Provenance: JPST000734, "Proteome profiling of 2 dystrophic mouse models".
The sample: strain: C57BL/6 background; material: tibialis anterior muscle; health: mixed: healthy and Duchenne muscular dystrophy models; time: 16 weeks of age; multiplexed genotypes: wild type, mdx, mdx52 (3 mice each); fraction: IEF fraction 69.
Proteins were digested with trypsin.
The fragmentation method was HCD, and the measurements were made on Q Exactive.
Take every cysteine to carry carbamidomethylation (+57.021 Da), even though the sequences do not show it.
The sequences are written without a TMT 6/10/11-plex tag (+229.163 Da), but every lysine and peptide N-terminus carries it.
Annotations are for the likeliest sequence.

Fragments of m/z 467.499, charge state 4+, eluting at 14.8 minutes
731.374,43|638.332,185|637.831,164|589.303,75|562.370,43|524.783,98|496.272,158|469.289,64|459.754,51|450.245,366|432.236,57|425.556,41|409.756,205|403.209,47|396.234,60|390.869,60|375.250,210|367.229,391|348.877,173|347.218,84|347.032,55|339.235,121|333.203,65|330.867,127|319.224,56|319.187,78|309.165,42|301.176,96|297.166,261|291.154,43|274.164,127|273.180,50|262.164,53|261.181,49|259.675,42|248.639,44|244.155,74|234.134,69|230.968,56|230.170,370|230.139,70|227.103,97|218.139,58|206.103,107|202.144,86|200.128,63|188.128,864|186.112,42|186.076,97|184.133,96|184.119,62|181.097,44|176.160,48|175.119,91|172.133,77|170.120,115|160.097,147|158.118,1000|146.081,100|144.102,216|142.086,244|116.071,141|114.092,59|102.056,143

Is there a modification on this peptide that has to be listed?
No, none to report.

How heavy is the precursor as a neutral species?
It is 1865.967 Da, since (m/z − 1.00728) × 4 gives that value.

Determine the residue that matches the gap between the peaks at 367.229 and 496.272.
It works out to 129.043, which fits glutamate (E) (residue mass 129.043).

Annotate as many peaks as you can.
367.229: b1
230.170: tag ion
297.166: b3++
409.756: y5++
638.332: y9++ 13C
637.831: y9++
496.272: b2
102.056: imm E
339.235: a1
524.783: y7++
175.119: y1
589.303: y8++
184.119: b1++
248.639: b2++
425.556: y9+++

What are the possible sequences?
HEPPEDDKASQR
Estimated confidence: 99%

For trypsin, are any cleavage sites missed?
Missed cleavage count: 1; located after K8.